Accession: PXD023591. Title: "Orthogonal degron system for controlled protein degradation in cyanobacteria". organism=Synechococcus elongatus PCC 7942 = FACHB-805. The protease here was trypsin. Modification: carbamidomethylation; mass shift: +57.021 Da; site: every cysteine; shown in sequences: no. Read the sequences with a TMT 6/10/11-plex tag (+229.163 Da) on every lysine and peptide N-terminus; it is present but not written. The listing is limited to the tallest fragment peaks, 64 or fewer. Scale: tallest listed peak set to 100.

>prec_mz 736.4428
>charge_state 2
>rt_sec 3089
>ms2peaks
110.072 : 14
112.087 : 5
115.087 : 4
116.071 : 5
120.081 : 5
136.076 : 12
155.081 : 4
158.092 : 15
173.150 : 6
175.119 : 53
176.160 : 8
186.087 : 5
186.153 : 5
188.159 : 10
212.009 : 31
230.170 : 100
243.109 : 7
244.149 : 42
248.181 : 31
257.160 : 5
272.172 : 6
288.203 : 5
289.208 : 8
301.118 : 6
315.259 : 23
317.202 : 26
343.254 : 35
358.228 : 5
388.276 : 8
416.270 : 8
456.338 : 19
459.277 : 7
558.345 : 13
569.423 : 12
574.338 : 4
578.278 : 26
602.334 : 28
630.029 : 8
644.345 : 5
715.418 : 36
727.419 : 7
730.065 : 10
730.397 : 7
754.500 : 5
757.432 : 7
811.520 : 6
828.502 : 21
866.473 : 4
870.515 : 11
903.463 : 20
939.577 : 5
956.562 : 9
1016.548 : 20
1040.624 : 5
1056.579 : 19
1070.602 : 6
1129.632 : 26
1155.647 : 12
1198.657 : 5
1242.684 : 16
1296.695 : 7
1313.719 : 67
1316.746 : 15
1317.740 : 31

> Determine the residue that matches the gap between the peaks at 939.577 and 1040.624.
Gap 101.047: threonine (T), residue mass 101.048.

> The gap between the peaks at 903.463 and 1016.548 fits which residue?
The two peaks differ by 113.085; this matches leucine or isoleucine (L/I), residue mass 113.084.

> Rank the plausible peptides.
IILGQGQTLSGR (99%)

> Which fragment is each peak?
230.170 tag ion
175.119 y1
343.254 b1
1129.632 y11
315.259 a1
903.463 y9
1016.548 y10
456.338 b2
158.092 y1-NH3
569.423 b3
243.109 internal GQG
811.520 b6
112.087 imm R-NH3
1040.624 b8
939.577 b7
754.500 b5
Another precursor seems to contribute: SVGELLQNQVR [z=2] - b2 416.270, b4 602.334, y5 644.345, b5 715.418, y6 757.432, b6 828.502, y7 870.515, b7 956.562, y9 1056.579, b8 1070.602, y10 1155.647, b9 1198.657